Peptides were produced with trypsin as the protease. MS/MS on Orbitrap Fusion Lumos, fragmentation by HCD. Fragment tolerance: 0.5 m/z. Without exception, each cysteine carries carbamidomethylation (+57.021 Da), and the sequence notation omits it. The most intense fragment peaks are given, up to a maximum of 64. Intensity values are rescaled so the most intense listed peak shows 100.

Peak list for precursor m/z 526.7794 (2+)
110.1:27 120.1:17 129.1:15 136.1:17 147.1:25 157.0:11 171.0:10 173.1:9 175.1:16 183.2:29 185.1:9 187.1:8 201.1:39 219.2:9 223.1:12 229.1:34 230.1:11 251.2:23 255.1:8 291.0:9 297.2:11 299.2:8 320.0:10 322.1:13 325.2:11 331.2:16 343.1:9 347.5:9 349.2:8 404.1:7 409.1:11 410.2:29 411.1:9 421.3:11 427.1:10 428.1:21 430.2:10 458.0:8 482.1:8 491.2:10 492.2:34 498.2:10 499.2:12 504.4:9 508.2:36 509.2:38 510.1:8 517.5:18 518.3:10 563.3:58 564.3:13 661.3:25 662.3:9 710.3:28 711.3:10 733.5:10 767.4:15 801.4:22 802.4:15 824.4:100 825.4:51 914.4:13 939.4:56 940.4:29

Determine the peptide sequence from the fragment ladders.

Since the precursor at m/z 526.7794 has charge 2+, its neutral mass is 1051.544 Da.

The y ladder begins at 19.018 (water plus a proton) and is read from the C-terminus:
y1 175.1: +156.1 = R
y2 322.1: +147.0 = F
y3 421.3: +99.2 = V
y4 492.2: +70.9 = A
y5 563.3: +71.1 = A
y6 710.3: +147.0 = F
y7 767.4: +57.1 = G
y8 824.4: +57.0 = G
y9 939.4: +115.0 = D
Intact peptide (MH+) less the final y ion: 113.2 = L/I

b ions in order from the N-terminus, measured from a proton (1.007):
b2 229.1: +228.1 = possibly D + L/I, or E + V, or M + P, or N + N
b 343.1: +114.0 = a mass that would fit N, or G + G

The match is LDGGFAAVFR (calculated mass 1051.545 Da). Telling L from I takes more than these masses.

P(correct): 0.99
Marked peaks: y1 (175.1), y2 (322.1), y3 (421.3), y4 (492.2), y5 (563.3), y6 (710.3), y7 (767.4), y8 (824.4), y9 (939.4), b2 (229.1), b4 (343.1), y1-H2O (157.0), y3-NH3 (404.1), b4-H2O (325.2), a2 (201.1), imm(F) (120.1), y5 M+1 (564.3), y6 M+1 (711.3), y8 M+1 (825.4), y9 M+1 (940.4)